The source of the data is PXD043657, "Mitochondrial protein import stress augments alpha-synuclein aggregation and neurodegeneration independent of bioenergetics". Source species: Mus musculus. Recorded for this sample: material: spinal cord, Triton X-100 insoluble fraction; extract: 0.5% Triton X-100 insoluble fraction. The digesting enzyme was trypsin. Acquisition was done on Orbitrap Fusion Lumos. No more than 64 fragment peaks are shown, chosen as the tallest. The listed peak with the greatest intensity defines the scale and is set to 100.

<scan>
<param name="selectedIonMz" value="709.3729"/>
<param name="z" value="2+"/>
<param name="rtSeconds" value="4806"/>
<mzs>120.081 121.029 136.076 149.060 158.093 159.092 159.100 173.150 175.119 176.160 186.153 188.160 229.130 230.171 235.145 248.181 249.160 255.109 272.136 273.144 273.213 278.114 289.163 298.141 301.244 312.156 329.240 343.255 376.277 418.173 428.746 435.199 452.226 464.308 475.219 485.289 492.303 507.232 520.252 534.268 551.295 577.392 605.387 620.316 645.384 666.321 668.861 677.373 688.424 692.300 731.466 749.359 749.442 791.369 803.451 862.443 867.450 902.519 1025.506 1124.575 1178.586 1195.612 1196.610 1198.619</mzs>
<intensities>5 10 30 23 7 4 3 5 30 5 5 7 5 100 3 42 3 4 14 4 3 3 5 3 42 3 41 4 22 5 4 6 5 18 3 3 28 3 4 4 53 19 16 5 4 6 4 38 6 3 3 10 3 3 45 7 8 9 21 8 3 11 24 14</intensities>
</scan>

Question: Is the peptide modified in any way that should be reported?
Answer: Yes, specifically a TMT 6/10/11-plex tag on the N-terminus and oxidation on M4.

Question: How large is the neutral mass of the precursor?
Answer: Neutral mass = 2 × (m/z − 1.00728) = 1416.731 Da.

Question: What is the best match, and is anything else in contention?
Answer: (tmt)-VYIM(ox)DVYNR
P(correct): 99%

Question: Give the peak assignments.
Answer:
m/z 175.119: y1
m/z 289.163: y2
m/z 452.226: y3
m/z 551.295: y4
m/z 666.321: y5
m/z 329.240: b1
m/z 492.303: b2
m/z 605.387: b3
m/z 867.450: b5
m/z 158.093: y1-NH3
m/z 272.136: y2-NH3
m/z 435.199: y3-NH3
m/z 534.268: y4-NH3
m/z 749.359: y6-CH4SO
m/z 862.443: y7-CH4SO
m/z 1025.506: y8-CH4SO
m/z 688.424: b4-CH4SO
m/z 803.451: b5-CH4SO
m/z 902.519: b6-CH4SO
m/z 301.244: a1
m/z 464.308: a2
m/z 577.392: a3
m/z 677.373: p-CH4SO++
m/z 136.076: Imm-Y
m/z 230.171: whole tag

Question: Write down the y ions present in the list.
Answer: y1, y2, y3, y4 and y5.

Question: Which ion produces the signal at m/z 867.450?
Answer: The peak at m/z 867.450 is the ion b5, which here means the first 5 residues (VYIMD), charge 1+.

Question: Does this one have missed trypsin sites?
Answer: No site was missed.